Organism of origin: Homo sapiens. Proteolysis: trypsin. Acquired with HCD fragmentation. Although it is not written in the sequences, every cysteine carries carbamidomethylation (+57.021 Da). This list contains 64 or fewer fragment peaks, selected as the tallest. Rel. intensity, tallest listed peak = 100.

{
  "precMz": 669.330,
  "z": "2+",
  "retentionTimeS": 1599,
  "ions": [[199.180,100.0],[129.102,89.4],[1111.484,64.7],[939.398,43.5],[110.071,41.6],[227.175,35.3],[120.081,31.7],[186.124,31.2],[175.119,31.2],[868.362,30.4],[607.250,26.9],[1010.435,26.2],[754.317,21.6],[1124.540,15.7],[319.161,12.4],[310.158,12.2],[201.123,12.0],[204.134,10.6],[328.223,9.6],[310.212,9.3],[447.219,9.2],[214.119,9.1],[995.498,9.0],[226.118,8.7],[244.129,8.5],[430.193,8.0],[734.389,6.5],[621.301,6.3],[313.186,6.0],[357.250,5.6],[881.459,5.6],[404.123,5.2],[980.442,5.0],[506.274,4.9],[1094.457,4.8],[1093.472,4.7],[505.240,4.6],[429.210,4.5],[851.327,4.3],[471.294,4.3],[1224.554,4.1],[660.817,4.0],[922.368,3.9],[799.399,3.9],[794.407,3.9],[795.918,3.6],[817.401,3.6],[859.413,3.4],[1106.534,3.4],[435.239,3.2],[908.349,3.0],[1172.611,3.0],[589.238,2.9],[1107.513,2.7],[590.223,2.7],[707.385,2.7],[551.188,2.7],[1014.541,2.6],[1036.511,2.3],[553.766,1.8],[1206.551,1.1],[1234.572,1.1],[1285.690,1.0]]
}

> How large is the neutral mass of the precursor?
It comes to 1336.645 Da, via (m/z − 1.00728) × 2.

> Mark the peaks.
435.239 -> y3 +CKK, 506.274 -> y4 +A, 621.301 -> y5 +D, 734.389 -> y6 +L, 881.459 -> y7 +F, 995.498 -> y8 +N, 1124.540 -> y9 +E, 214.119 -> b2 +NV, 129.102 -> y1-H2O, 1106.534 -> y9-H2O, 1107.513 -> y9-NH3, 553.766 -> y9-H2O++, 186.124 -> a2, 660.817 -> p-NH3++, 120.081 -> immonium F

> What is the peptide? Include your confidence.
NVENFLDACKK - very strong, 99%

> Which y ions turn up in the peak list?
y3, y4, y5, y6, y7, y8 and y9.

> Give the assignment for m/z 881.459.
Assignment for m/z 881.459: y7, i.e. the last 7 residues (FLDACKK), charge 1+.

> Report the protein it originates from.
Leucine-rich repeat and calponin homology domain-containing protein 2 (LRCH2, Q5VUJ6), residues 711 to 721.

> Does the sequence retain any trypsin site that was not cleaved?
Missed cleavage count: 1; located after K10.